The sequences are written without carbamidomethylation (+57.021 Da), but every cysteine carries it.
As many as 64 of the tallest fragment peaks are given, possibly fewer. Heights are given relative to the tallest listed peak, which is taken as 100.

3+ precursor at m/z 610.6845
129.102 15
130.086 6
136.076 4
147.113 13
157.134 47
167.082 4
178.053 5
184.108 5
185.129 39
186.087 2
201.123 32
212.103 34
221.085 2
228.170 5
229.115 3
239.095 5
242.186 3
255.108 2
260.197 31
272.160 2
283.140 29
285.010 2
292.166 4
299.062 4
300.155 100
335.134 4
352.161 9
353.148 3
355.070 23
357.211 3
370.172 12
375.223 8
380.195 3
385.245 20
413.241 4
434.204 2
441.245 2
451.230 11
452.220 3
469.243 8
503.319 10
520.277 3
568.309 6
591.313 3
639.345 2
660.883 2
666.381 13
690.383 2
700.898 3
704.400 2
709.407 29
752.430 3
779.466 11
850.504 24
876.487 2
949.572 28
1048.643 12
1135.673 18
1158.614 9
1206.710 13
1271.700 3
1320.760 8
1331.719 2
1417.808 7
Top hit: LADIPNASVVALYKDLK
Reliability: 99%
PTMs: none; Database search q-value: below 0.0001; Organism: Leishmania tarentolae; Measured neutral mass: 1829.032 Da; Order not fixed by the main ion series: L1-A2
Marked peaks: 147.113 -> y1, 260.197 -> y2, 375.223 -> y3, 503.319 -> y4, 666.381 -> y5, 779.466 -> y6, 850.504 -> y7, 949.572 -> y8, 1048.643 -> y9, 1135.673 -> y10, 1206.710 -> y11, 1320.760 -> y12, 660.883 -> y12(2+), 1417.808 -> y13, 709.407 -> y13(2+), 185.129 -> b2, 300.155 -> b3, 413.241 -> b4, 129.102 -> y1-H2O, 130.086 -> y1-NH3, 242.186 -> y2-H2O, 357.211 -> y3-H2O, 700.898 -> y13-NH3(2+), 157.134 -> a2, 272.160 -> a3, 385.245 -> a4, 184.108 -> internal-PN-CO, 186.087 -> internal-NA, 212.103 -> internal-PN, 283.140 -> internal-PNA, 292.166 -> internal-YK, 370.172 -> internal-PNAS, 469.243 -> internal-PNASV, 520.277 -> internal-LYKD, 568.309 -> internal-PNASVV, 136.076 -> immonium Y

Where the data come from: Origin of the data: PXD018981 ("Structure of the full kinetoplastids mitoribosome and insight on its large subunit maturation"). The study covers Leishmania tarentolae and Trypanosoma cruzi cruzi. Digestion of the proteins employed trypsin. Measured on Q Exactive (HCD).